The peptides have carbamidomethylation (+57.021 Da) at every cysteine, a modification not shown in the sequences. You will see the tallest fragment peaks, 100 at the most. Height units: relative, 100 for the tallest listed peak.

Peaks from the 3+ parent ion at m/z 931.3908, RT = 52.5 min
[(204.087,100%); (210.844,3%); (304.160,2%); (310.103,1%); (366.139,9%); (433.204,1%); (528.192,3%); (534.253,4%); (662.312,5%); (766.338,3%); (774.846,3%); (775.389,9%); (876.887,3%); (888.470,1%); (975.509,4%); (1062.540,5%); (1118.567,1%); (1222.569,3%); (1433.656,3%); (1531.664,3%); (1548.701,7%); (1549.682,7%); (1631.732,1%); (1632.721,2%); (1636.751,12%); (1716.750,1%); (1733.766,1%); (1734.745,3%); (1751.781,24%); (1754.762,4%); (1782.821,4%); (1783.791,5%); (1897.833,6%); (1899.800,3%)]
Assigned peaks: 304.16 -> y2 +ER; 433.20 -> y3 +E; 534.25 -> y4 +T; 662.31 -> y5 +Q; 775.39 -> y6 +L; 888.47 -> y7 +I; 975.51 -> y8 +S; 1062.54 -> y9 +S; 1222.57 -> y10 +C; 1433.66 -> y12 +PN; 310.10 -> b3-NH3; 204.09 -> ox HexNAc; 366.14 -> ox HexHexNAc; 528.19 -> ox Hex2HexNAc; 774.85 -> Y0++; 1548.70 -> Y0; 1751.78 -> Y1; 1897.83 -> Y1+Fuc; 1549.68 -> Y0 isotope
Call: DPN[+1241.4545]CSSILQTEER at M+2 (0.90)
Mods: an N-glycan of composition HexNAc3Hex3Fuc1 on N3
Calculated monoisotopic mass: 2789.1431 Da
Bond coverage: 10 of 12
Precursor neutral mass: 2791.151 Da (M+2 peak)
Order not fixed by the main ion series: P2-N3, E12-R13

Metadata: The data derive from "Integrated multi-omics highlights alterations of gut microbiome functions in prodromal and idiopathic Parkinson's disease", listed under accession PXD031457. Recorded for this sample: organism: human gut metagenome; material: feces. Digestion: trypsin. Acquired on Q Exactive HF.